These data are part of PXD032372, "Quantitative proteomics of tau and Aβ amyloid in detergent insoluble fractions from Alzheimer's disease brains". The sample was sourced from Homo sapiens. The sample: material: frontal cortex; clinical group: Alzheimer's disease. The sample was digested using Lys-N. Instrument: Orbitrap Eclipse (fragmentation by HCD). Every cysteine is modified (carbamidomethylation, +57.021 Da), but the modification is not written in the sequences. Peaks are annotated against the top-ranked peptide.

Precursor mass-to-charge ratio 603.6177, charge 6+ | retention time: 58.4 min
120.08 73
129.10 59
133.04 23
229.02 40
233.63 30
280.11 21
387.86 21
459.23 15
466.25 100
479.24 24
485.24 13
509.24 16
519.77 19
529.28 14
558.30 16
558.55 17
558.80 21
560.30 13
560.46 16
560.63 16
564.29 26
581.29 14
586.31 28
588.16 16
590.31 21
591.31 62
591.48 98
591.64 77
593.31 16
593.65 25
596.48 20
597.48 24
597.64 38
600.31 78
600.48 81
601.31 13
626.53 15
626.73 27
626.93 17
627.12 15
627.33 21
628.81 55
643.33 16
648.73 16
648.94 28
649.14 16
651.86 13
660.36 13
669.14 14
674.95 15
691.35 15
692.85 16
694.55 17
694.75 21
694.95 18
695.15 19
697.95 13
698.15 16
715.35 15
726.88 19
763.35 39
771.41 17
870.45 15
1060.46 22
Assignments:
466.25  y4
233.63  y4 2+
763.35  y13 2+
509.24  y13 3+
870.45  b7
479.24  b8 2+
564.29  b10 2+
628.81  b11 2+
519.77  b9-H2O 2+
726.88  b13-H2O 2+
120.08  F immonium
133.04  C(cam) immonium
Sequence: KAYHEQLSVAEITNACFEPANQM(ox)VKCDPRHG (possible, 60%)